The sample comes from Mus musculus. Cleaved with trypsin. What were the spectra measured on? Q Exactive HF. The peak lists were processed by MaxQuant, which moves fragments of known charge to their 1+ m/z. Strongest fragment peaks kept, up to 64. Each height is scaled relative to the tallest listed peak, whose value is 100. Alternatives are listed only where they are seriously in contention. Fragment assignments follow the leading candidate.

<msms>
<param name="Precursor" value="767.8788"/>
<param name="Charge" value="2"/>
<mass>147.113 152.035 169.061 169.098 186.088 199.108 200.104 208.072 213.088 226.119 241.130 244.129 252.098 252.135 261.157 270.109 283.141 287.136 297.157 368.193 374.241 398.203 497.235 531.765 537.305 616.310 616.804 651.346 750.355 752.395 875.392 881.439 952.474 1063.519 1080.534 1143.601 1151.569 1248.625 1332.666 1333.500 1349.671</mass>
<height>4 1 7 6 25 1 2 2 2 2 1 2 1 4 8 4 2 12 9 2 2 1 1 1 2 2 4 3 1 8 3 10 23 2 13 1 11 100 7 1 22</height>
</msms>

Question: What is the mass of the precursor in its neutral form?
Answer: In daltons, 1533.743, from (m/z − 1.00728) × 2.

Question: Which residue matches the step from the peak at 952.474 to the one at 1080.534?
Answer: Observed 128.060, residue mass 128.059, matched to glutamine (Q).

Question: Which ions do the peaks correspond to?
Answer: y1 (147.113), b2-NH3 (169.061), internal-PA (169.098), b2 (186.088), internal-TP (199.108), internal-AQ (200.104), y2-NH3 (244.129), y2 (261.157), b3-NH3 (270.109), b3 (287.136), internal-PAQ (297.157), internal-PAQA (368.193), y3 (374.241), internal-QTPA (398.203), internal-PAQAE (497.235), y9-H2O++ (531.765), y4 (537.305), y5 (651.346), y6 (752.395), y7 (881.439), y8 (952.474), y9 (1080.534), y10 (1151.569), y11 (1248.625), y12 (1349.671)

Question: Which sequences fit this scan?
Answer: GQTPAQAETNYLNK, near certain, 99%